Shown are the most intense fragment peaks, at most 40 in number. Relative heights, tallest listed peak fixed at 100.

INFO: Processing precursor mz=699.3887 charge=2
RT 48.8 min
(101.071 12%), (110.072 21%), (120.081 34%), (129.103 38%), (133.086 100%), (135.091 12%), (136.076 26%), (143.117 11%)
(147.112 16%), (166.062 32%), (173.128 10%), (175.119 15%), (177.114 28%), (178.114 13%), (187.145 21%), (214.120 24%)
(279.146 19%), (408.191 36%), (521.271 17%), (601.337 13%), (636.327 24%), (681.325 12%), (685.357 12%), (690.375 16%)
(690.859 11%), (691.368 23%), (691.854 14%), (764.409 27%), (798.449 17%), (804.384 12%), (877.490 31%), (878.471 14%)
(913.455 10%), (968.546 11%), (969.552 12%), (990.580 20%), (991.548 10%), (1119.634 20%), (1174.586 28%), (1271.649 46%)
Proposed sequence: (fo)-HLEIIYAINQR - fairly confident
PTMs: formylation on the N-terminus | Elemental formula: C63H100N18O18 | Calculated mass: 1396.7463 Da | Intensity explained: 37% | Bonds covered: 7 of 10 | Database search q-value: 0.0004 | Organism: Homo sapiens | Residues the ladder does not order: A7-Q10
What each peak is: 101.071 = Imm-Q, 110.072 = Imm-H, 136.076 = Imm-Y, 166.062 = b_1+, 175.119 = y_1+, 279.146 = b_2+, 408.191 = b_3+, 521.271 = b_4+, 601.337 = y_5+, 690.375 = prec-H2O++, 690.859 = prec-NH3++, 764.409 = y_6+, 877.490 = y_7+, 990.580 = y_8+, 1119.634 = y_9+

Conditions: The origin of the sample is Homo sapiens. Sample details: material: kidney biopsy, formalin-fixed paraffin-embedded; clinical group: focal segmental glomerulosclerosis (children). Digestion of the proteins employed trypsin. MS/MS on Q Exactive HF, fragmentation by HCD.